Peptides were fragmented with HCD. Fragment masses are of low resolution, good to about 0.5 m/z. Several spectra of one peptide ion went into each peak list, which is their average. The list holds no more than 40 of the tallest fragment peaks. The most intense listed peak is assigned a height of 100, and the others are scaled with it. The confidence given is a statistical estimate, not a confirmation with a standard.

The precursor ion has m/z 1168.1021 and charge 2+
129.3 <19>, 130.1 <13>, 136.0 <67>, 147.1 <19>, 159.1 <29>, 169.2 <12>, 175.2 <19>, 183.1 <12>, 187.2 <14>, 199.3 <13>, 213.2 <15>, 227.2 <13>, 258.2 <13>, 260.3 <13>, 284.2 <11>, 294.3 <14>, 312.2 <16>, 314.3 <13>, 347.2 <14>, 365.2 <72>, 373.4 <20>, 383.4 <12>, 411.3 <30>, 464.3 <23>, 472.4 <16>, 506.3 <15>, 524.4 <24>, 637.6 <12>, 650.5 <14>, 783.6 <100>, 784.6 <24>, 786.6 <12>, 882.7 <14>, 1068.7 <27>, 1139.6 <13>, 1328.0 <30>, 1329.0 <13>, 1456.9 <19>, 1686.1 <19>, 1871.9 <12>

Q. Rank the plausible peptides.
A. NSYVWTQEGSDWVPTLVILK [almost certain]

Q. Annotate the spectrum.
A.
m/z 136.0: imm(Y)
m/z 147.1: y1
m/z 159.1: imm(W)
m/z 260.3: y2
m/z 347.2: b3-H2O
m/z 365.2: b3
m/z 373.4: y3
m/z 464.3: b4
m/z 472.4: y4
m/z 650.5: b5
m/z 783.6: y7
m/z 784.6: y7 isotope
m/z 882.7: y8
m/z 1068.7: y9
m/z 1328.0: y12
m/z 1329.0: y12 isotope
m/z 1456.9: y13
m/z 1686.1: y15
m/z 1871.9: y16

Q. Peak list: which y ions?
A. y1, y2, y3, y4, y7, y8, y9, y12, y13, y15 and y16.

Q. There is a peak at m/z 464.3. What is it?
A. m/z 464.3: b4, the first 4 residues (NSYV), charge 1+.

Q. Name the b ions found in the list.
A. b3, b4 and b5.